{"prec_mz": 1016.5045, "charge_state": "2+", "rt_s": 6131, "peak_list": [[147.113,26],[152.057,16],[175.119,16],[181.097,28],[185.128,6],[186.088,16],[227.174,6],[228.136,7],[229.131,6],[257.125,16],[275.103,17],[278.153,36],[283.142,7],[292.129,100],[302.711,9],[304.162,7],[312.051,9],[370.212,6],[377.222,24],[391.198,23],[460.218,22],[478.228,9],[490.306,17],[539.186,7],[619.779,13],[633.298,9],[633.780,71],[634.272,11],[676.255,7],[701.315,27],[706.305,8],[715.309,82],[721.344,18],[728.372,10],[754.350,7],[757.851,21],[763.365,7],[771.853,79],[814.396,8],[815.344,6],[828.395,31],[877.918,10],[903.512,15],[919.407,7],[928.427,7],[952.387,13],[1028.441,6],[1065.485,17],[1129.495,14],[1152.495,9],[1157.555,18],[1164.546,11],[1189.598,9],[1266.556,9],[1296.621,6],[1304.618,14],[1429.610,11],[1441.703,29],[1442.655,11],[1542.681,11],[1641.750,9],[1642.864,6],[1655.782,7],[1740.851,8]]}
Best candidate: YQVSIHDNGDHYLLVMK
Estimated confidence: 99%
PTMs: none; Matched intensity: 64%; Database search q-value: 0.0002; Source protein: Sodium/potassium-transporting ATPase subunit alpha (eat-6, Q27461); Residues: 465-481; Species: Caenorhabditis elegans; Neutral mass: 2030.994 Da; Residues whose order the peaks leave open: Y1-Q2, N8-D10
Fragment annotation: 147.113: y1+, 278.153: y2+, 377.222: y3+, 490.306: y4+, 903.512: y7+, 1189.598: y10+, 1304.618: y11+, 1441.703: y12+, 721.344: y12++, 292.129: b2+, 391.198: b3+, 478.228: b4+, 728.372: b6+, 1129.495: b10+, 1266.556: b11+, 633.780: b11++, 1429.610: b12+, 715.309: b12++, 1542.681: b13+, 771.853: b13++, 1655.782: b14+, 828.395: b14++, 877.918: b15++, 275.103: b2-NH3+, 460.218: b4-H2O+, 706.305: b12-H2O++, 227.174: internal LL, 228.136: internal QV

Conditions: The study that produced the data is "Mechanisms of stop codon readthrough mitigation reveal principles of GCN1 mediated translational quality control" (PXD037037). Species listed for the study: Caenorhabditis elegans and Homo sapiens. The proteins were cleaved with trypsin. Spectra were acquired by HCD fragmentation; the instrument was Q Exactive HF.